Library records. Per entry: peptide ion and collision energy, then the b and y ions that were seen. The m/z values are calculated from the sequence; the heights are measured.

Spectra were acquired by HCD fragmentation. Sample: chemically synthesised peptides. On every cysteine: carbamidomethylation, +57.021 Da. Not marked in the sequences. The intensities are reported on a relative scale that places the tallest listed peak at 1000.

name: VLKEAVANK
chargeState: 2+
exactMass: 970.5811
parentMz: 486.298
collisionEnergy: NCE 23
mz_array: [380.222,759.436,631.341,436.764,213.160,502.298,640.403,147.113,332.193,470.297,872.520,711.440,261.156,431.261,541.334,825.483,341.255]
intensity_array: [1000,950,590,460,330,170,120,100,100,90,90,70,50,50,50,50,40]
assignment: ["y7^2","y7","y6","y8^2","b2","y5","b6","y1","y3","b4","y8","b7","y2","y4","b5","b8","b3"]

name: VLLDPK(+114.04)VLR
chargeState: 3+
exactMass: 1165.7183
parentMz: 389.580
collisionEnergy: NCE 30
mz_array: [363.735,726.462,213.160,387.271,841.489,175.119,629.409,288.203,421.248,441.271,326.244,954.573]
intensity_array: [1000,370,220,210,130,120,120,110,40,30,20,10]
assignment: ["y5^2","y5","b2","y3","y6","y1","y4","y2","y6^2","b4","b3","y7"]

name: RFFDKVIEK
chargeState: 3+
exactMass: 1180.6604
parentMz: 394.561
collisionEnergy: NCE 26
mz_array: [566.272,389.239,694.367,488.308,397.221,147.113,451.245,276.155,304.177,308.705,453.763,518.285,793.436,244.658,616.403,347.687,731.430,366.219,513.287,878.498]
intensity_array: [1000,640,510,480,370,340,300,290,190,130,120,120,110,90,50,40,40,30,20,10]
assignment: ["b4","y3","b5","y4","b6^2","y1","b3","y2","b2","y5^2","b7^2","b8^2","b6","y4^2","y5","b5^2","y6","y6^2","y8^2","y7"]

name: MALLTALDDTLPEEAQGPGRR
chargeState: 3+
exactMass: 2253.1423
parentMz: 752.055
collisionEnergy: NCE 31
mz_array: [913.456,203.085,862.932,316.169,827.413,969.998,770.871,655.844,713.358,1026.540,548.778,1062.058,175.119,429.253,605.320,741.411,530.301,601.338,371.209,435.731,485.294,870.454,1096.549]
intensity_array: [1000,480,480,470,380,360,280,270,270,130,80,50,40,40,40,30,20,20,10,10,10,10,10]
assignment: ["y17^2","b2","y16^2","b3","y15^2","y18^2","y14^2","y12^2","y13^2","y19^2","y10^2","y20^2","y1","b4","y11^2","y7","b5","b6","y7^2","y8^2","y4","y8","y10"]